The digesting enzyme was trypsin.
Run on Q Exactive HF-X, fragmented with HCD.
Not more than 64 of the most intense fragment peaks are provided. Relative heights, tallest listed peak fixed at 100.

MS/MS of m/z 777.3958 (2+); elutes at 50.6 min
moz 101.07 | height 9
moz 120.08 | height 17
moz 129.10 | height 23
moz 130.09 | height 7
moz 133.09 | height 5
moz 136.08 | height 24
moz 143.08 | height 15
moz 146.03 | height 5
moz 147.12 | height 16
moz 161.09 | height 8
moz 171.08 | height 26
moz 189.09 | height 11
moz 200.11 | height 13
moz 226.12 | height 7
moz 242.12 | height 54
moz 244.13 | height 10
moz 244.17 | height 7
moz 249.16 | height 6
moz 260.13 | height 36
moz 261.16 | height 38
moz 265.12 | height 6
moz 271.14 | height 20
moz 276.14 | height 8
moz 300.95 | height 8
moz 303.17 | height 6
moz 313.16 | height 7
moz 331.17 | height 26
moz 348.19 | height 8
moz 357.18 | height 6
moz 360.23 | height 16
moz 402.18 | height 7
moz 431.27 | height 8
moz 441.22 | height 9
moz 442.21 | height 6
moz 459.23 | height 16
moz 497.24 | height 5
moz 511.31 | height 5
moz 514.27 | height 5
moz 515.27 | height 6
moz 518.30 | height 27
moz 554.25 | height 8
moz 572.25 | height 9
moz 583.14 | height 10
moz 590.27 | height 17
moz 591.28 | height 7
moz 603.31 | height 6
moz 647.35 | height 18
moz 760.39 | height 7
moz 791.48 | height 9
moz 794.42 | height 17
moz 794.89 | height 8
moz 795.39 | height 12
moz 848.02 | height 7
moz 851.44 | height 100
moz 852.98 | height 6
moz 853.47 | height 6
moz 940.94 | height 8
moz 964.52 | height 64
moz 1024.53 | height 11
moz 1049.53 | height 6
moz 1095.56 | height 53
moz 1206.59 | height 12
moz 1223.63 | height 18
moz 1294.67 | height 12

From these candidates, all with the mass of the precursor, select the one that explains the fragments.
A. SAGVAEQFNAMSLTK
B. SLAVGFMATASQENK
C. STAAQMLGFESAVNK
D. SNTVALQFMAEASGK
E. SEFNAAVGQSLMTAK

C, sequence STAAQMLGFESAVNK. Matching the b and y ions to the spectrum gives 1 for A, 2 for B, 17 for C, 1 for D and 1 for E.

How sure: firm, 99%
Fragment ions: 101.07 = immonium Q; 120.08 = immonium F; 129.10 = y1-H2O+; 130.09 = y1-NH3+; 143.08 = internal-AA; 147.12 = y1+; 161.09 = a2+; 171.08 = b2-H2O+; 189.09 = b2+; 200.11 = internal-AQ; 242.12 = b3-H2O+; 244.13 = y2-NH3+; 260.13 = b3+; 261.16 = y2+; 271.14 = internal-AAQ; 303.17 = a4+; 313.16 = b4-H2O+; 331.17 = b4+; 360.23 = y3+; 431.27 = y4+; 441.22 = b5-H2O+; 442.21 = b5-NH3+; 459.23 = b5+; 518.30 = y5+; 590.27 = b6+; 603.31 = y11-H2O++; 647.35 = y6+; 760.39 = b8+; 794.42 = y7+; 851.44 = y8+; 964.52 = y9+; 1095.56 = y10+; 1206.59 = y11-NH3+; 1223.63 = y11+; 1294.67 = y12+